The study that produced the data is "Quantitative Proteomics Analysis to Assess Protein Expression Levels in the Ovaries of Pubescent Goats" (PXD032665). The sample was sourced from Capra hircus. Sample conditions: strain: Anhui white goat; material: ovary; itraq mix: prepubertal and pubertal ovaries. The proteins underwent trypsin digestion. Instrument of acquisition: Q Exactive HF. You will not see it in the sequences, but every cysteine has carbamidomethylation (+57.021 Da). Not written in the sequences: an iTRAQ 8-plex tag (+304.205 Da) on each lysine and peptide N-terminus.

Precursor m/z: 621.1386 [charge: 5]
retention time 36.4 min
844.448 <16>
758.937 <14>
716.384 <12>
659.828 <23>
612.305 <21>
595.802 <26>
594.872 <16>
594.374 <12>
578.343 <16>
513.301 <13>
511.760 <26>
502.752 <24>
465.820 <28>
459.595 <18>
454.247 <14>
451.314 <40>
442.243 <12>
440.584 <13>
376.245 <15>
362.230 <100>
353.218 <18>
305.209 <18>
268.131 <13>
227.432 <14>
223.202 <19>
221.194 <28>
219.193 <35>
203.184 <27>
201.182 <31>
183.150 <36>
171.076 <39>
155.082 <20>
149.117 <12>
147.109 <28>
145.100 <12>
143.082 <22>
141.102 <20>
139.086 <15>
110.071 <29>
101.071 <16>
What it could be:
* AHMGPHSPAQLGPAEEAADIRPLK (highly likely)
Chemical formula: C122[13C]14H221N39[15N]2O39S; Monoisotopic mass: 3100.6701 Da; Matched intensity: 34%; Measured neutral mass: 3100.657 Da; Order not shown by the fragments: M3-S7, P8-A9, G12-P13, A14-E16, A17-D19, I20-L23
Fragment annotation: 101.071 [immonium Q], 110.071 [immonium H], 305.209 [intact tag], 376.245 [b1], 451.314 [y1], 465.820 [y5 2+], 502.752 [b7-H2O 2+], 511.760 [b7 2+], 513.301 [b2], 594.374 [y8 2+], 594.872 [y8 2+ isotope], 595.802 [b9 2+], 659.828 [b10 2+], 716.384 [b11 2+], 758.937 [y11 2+]